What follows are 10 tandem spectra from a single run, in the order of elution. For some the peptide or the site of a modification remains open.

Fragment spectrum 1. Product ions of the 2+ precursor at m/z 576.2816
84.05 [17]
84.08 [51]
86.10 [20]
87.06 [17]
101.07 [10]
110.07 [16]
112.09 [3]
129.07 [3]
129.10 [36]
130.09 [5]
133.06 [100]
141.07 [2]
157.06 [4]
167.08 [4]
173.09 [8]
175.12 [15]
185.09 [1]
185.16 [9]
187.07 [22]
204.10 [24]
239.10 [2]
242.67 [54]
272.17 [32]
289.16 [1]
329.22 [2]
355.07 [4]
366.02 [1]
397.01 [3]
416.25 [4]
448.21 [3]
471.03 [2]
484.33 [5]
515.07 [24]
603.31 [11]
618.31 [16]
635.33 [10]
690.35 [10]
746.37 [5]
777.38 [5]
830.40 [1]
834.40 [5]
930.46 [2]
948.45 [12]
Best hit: KSISSDQTTAN
Confidence in the match: confident
Cleavage: one end was not made by the enzyme
Assignments:
133.06: y1+
84.08: K-NH3 immonium
204.10: y2+
187.07: y2-NH3+
86.10: L/I immonium
87.06: N immonium
84.05: Q-NH3 immonium
618.31: b6+
948.45: b9+
101.07: Q immonium
746.37: b7+
416.25: b4+
329.22: b3+
930.46: b9-H2O+
830.40: b8-NH3+

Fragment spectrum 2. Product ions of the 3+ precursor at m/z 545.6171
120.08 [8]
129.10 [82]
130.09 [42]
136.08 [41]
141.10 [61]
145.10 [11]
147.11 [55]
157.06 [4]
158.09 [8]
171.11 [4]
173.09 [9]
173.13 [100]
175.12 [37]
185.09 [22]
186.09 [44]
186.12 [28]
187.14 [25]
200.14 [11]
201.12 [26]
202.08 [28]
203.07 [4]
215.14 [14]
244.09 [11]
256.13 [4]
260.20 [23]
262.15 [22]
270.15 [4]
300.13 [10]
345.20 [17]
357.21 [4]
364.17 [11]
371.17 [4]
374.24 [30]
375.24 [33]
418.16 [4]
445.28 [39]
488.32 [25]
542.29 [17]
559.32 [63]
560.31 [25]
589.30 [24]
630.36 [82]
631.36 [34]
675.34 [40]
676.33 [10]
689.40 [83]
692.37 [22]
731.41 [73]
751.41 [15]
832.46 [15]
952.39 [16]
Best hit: (cam)-KSISSDQTTANANIK
Confidence in the match: possible
Could also be: K(cam)SISSDQTTANANIK [unlikely]; KSISSD(cam)QTTANANIK [unlikely]
The fragments leave the site open.
Assignments under the best match:
630.36: y6+
129.10: y1-H2O+
731.41: y7+
559.32: y5+
147.11: y1+
130.09: y1-NH3+
675.34: b6+
445.28: y4+
374.24: y3+
186.12: b1+
560.31: b5+
260.20: y2+
542.29: b5-H2O+
832.46: y8+
300.13: int NAN
357.21: y3-NH3+
371.17: int ANAN
418.16: int SSDQ
256.13: b2-NH3+

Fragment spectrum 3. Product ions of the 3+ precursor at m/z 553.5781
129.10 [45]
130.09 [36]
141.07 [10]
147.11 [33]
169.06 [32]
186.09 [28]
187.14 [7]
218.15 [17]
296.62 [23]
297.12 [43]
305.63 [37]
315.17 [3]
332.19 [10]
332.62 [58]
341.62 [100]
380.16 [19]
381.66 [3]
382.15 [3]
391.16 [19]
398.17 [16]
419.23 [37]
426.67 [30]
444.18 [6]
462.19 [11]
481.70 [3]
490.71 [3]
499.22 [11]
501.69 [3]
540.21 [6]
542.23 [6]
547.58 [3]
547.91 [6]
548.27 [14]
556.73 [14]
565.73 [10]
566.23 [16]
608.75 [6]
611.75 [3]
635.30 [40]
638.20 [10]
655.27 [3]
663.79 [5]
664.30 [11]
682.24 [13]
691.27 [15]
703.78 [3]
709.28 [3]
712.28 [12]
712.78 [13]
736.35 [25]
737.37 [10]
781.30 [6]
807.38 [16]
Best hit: EGQTIDVAATSESNAK with a calcium ion in place of two protons (+37.947 Da) (unlocalised)
Confidence in the match: probable
Assignments:
129.10: y1-H2O+
297.12: b3-H2O+
635.30: y6+
419.23: y4+
130.09: y1-NH3+
147.11: y1+
169.06: b2-H2O+
186.09: int GQ
736.35: y7+
218.15: y2+
398.17: b4-H2O+
807.38: y8+
556.73: y11-H2O++
548.27: y5+
682.24: b6+
664.30: y13-NH3++
565.73: y11++
332.19: y3+
781.30: b7+
663.79: y13-H2O++
547.58: prec-H2O+++
315.17: y3-NH3+

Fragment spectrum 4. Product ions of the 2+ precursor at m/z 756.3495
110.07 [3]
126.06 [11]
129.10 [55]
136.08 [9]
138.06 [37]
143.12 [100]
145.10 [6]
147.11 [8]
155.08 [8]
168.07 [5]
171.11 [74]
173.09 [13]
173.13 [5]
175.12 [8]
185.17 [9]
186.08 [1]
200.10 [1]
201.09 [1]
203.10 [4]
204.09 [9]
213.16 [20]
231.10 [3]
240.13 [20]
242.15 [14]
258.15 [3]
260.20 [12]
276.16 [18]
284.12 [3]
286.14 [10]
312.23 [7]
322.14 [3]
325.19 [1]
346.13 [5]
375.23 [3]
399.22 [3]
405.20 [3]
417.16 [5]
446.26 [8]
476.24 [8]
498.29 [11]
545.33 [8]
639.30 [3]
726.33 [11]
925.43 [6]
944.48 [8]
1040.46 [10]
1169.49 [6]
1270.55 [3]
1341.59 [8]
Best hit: AVATEDAQSYAEKE
Confidence in the match: confident
Cleavage: one end was not made by the enzyme
Assignments:
143.12: a2+
171.11: b2+
276.16: y2+
242.15: b3+
173.09: int AT
726.33: y6+
1040.46: y9+
136.08: Y immonium
155.08: int AT-H2O
476.24: y4+
1341.59: y12+
925.43: y8+
1169.49: y10+
145.10: int AT-CO
417.16: int ATED
346.13: int TED
203.10: int TE-CO
231.10: int TE
1270.55: y11+
405.20: y3+
639.30: y5+
322.14: int SYA
258.15: y2-H2O+
201.09: int AE
200.10: int AQ
325.19: b4-H2O+

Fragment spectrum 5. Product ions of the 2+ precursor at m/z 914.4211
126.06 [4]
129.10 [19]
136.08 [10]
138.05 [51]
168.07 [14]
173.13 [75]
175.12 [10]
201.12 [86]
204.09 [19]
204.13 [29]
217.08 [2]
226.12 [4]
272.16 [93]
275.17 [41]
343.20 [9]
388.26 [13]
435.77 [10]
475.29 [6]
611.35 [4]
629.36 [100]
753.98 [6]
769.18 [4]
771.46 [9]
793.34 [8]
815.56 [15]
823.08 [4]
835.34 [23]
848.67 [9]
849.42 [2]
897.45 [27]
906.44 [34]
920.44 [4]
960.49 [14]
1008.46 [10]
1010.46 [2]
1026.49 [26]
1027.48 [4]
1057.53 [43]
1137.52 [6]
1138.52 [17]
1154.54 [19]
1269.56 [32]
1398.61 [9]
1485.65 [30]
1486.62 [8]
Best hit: SLAASEDQEN(-nh3)GNPGSLAGK
Confidence in the match: unlikely
Could also be: SLAASEDQENGN(-nh3)PGSLAGK [unlikely]
The fragments leave the site open.
Assignments under the best match:
629.36: y7+
272.16: b3+
201.12: b2+
173.13: a2+
275.17: y3+
1269.56: y13+
1485.65: y15+
204.13: y2+
897.45: y10+
1026.49: y11+
129.10: y1-H2O+
1154.54: y12+
388.26: y4+
343.20: b4+
1398.61: y14+
475.29: y5+
1137.52: y12-NH3+
611.35: y7-H2O+
217.08: int SE

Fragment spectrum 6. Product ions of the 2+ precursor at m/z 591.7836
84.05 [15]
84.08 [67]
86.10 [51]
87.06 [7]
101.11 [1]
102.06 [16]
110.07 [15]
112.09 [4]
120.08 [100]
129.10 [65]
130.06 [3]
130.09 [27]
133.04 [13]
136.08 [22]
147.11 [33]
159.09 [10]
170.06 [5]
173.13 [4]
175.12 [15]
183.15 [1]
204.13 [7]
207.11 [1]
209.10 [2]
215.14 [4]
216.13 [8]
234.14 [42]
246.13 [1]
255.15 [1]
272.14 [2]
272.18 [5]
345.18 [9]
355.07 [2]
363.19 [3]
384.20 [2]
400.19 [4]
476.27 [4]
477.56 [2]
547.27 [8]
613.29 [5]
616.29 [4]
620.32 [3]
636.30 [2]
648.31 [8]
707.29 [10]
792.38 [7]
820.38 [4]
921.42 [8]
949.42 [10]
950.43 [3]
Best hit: RNEFC(cam)LESK
Confidence in the match: confident
Cleavage: one end was not made by the enzyme
Assignments:
120.08: F immonium
84.08: K-NH3 immonium
129.10: y1-H2O+
86.10: L/I immonium
234.14: y2+
147.11: y1+
130.09: y1-NH3+
102.06: E immonium
84.05: E-H2O immonium
133.04: C(cam) immonium
707.29: b5+
949.42: b7+
345.18: y3-H2O+
216.13: y2-H2O+
547.27: b4+
921.42: a7+
792.38: a6+
87.06: N immonium
820.38: b6+
400.19: b3+
112.09: R-NH3 immonium
476.27: y4+
363.19: y3+
636.30: y5+
101.11: K immonium

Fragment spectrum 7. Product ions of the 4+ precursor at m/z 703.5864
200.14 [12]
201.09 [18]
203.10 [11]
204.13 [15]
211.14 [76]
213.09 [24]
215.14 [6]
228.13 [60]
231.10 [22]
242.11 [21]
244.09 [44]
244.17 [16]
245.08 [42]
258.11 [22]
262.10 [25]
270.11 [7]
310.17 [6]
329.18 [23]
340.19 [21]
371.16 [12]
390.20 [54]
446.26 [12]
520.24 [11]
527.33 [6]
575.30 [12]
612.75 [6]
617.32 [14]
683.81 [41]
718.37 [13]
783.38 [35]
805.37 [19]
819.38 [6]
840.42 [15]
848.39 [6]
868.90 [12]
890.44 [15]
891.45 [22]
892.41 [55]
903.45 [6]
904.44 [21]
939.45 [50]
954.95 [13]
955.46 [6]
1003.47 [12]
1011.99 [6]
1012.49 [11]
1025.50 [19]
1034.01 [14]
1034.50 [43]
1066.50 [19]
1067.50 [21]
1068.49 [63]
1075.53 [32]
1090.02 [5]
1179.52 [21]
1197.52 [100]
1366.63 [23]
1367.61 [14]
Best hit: not identified

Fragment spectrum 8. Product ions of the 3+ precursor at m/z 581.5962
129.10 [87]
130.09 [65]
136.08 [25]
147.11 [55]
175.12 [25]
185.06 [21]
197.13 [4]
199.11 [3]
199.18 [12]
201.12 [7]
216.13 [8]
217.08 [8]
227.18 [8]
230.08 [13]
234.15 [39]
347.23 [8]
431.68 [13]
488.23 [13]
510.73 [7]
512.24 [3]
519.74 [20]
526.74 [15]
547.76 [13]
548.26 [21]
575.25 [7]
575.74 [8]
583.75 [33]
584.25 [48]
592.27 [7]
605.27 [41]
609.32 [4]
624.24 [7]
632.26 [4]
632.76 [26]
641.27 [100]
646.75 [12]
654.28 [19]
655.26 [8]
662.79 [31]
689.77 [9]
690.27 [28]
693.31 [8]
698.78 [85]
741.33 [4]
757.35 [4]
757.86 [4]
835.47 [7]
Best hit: no confident match

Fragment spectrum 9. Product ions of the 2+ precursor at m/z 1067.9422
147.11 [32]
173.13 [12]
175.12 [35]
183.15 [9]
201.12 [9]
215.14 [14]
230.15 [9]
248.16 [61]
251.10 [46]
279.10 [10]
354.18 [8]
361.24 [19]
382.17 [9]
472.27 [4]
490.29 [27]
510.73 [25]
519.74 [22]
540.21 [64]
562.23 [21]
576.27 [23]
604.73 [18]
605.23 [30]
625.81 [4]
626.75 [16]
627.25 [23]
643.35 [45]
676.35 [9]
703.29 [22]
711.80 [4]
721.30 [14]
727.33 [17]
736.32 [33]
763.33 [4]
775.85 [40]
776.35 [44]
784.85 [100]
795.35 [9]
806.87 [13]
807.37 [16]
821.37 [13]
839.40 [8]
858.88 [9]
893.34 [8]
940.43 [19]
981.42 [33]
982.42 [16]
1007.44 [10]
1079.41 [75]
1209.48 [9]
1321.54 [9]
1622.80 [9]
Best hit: DYEDPPPTPFFDADELTK plus a calcium ion in place of two protons (+37.947 Da), site not determined
Confidence in the match: probable
Assignments:
248.16: y2+
251.10: a2+
147.11: y1+
490.29: y4+
562.23: y9++
361.24: y3+
807.37: y14++ 13C
806.87: y14++
279.10: b2+
676.35: y6+
230.15: y2-H2O+
472.27: y4-H2O+

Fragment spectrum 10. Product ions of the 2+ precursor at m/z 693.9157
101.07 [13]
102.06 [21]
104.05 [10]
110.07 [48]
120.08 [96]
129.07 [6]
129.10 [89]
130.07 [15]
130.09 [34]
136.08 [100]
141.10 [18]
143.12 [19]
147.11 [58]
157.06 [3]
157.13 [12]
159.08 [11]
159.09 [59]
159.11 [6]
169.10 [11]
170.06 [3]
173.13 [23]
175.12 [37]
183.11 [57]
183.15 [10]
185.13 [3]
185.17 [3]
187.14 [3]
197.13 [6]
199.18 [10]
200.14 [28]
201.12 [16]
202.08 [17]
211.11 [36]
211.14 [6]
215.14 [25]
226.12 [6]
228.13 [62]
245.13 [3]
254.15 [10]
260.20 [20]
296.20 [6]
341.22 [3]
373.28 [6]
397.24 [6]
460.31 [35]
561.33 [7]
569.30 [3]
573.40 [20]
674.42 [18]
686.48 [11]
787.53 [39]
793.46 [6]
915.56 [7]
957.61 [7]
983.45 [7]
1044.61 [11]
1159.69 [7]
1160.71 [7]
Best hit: LNSDGLTLLSLLK
Confidence in the match: confident
Cleavage: one end was not made by the enzyme
Assignments:
129.10: y1-H2O+
228.13: b2+
147.11: y1+
787.53: y7+
211.11: b2-NH3+
460.31: y4+
130.09: y1-NH3+
200.14: a2+
260.20: y2+
573.40: y5+
686.48: y6+
1159.69: y11+
373.28: y3+

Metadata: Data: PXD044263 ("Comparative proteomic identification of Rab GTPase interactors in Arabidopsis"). Sampled organism(s): Arabidopsis thaliana. The sample: strain: Col-0; material: roots; treatment: naphthyl acetic acid; dose: 5 µM; time: 3 days after treatment (17 days growth); medium: 0.3x Murashige and Skoog, 1% sucrose, liquid; extract: anti-GFP co-immunoprecipitation of crosslinked microsomes. The peptides result from digestion with trypsin. MS/MS acquired on Q Exactive.